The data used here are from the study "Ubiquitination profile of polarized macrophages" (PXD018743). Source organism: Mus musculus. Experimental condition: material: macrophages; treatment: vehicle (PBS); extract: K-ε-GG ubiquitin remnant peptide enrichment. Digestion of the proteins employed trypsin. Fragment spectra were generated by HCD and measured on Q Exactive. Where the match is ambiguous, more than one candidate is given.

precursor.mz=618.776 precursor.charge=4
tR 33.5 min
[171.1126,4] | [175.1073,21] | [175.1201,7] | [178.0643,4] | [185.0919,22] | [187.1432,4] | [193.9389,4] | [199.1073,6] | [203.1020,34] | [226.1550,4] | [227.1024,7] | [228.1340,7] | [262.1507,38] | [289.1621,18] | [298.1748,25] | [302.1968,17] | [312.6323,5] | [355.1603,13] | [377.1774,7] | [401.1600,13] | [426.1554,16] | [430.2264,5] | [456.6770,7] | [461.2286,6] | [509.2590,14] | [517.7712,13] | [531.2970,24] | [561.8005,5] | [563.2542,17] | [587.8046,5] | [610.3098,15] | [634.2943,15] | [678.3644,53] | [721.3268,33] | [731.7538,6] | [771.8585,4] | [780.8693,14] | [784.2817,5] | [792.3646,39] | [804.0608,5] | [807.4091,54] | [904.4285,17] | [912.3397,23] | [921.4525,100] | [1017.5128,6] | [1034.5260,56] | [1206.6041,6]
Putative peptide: C[Carbamidomethyl]QHPTC[Carbamidomethyl]QPEQTAK[GG]ASAWDSR
Conf.: 99%
Mods: carbamidomethylation on C1, carbamidomethylation on C6 and a diglycine remnant of ubiquitin on K13; Theoretical neutral mass: 2471.0706 Da; Share of listed intensity explained: 30%; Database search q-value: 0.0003; From protein: DNA annealing helicase and endonuclease ZRANB3 (Zranb3, Q6NZP1); Position in protein: 905-924; Taxon: Mus musculus
Fragment ions:
  175.1201 y1
  262.1507 y2
  312.6323 b5^2+
  355.1603 int. QPE
  377.1774 y3
  426.1554 b3
  456.6770 b7^2+
  563.2542 y4
  634.2943 y5
  721.3268 y6
  771.8585 y13-H2O^2+
  780.8693 y13^2+
  784.2817 b6
  792.3646 y7
  912.3397 b7